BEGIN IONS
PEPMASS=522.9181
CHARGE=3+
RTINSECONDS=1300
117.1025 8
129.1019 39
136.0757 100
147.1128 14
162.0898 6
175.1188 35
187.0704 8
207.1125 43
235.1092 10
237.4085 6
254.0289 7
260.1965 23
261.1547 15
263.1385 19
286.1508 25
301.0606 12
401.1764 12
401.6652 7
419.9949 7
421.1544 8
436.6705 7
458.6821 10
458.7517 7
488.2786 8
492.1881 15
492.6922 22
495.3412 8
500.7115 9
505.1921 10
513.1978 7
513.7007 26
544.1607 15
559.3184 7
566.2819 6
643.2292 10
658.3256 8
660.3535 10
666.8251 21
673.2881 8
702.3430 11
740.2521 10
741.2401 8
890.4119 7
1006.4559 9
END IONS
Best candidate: YAGEQKDDTANINK [near certain]
Molecular formula: C65H103N19O26 | Calculated monoisotopic mass: 1565.7322 Da | Bond coverage: 7 of 13 | Protein: dITP/XTP pyrophosphatase (BATR1942_11945, A0ABM5LZL1) | Organism: Bacillus atrophaeus | Residues the ladder does not order: G3-K6, D7-T9, N11-I12
Interpreted peaks:
147.1128	y1
261.1547	y2
488.2786	y4
559.3184	y5
890.4119	y8
666.8251	y12^2
702.3430	y13^2
235.1092	b2
129.1019	y1-18
207.1125	a2
136.0757	immonium Y

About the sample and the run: The origin of the sample is Bacillus atrophaeus ATCC 9372. The sample: strain: ATCC 9372; material: spores; extract: SDS-PAGE single band, trypsin digest. Enzyme used for proteolysis: trypsin. The measurements were made on Q Exactive HF.